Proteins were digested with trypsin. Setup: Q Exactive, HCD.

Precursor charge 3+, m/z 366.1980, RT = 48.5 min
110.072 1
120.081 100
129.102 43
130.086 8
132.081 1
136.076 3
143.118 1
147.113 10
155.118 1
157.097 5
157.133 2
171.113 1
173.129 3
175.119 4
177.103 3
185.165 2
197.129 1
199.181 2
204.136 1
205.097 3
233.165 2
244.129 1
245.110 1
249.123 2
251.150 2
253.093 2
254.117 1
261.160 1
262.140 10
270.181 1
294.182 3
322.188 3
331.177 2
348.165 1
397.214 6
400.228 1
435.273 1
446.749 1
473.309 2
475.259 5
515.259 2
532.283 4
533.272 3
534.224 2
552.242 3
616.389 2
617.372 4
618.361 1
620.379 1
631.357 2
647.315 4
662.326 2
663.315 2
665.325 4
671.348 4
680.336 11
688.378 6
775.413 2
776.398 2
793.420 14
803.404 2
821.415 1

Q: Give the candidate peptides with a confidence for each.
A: FGVLFRDDK
How sure: 99%
Alternative assignments: none close

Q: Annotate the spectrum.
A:
- 147.113: y(1)
- 262.140: y(2)
- 533.272: y(4)
- 680.336: y(5)
- 793.420: y(6)
- 397.214: y(6)++
- 446.749: y(7)++
- 475.259: y(8)++
- 205.097: b(2)
- 129.102: y(1)-H2O
- 130.086: y(1)-NH3
- 244.129: y(2)-H2O
- 245.110: y(2)-NH3
- 515.259: y(4)-H2O
- 662.326: y(5)-H2O
- 663.315: y(5)-NH3
- 775.413: y(6)-H2O
- 776.398: y(6)-NH3
- 177.103: a(2)
- 157.097: int(GV)
- 233.165: int(LF-CO)
- 261.160: int(LF)
- 270.181: int(GVL)
- 120.081: F immonium

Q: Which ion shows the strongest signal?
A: m/z 120.081 is due to F immonium, that is, the immonium ion of phenylalanine.

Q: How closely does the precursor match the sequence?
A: Computed m/z 366.1977, giving +0.8 ppm error.

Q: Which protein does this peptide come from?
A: Costars family protein ABRACL (ABRACL, Q9P1F3), residues 30 to 38.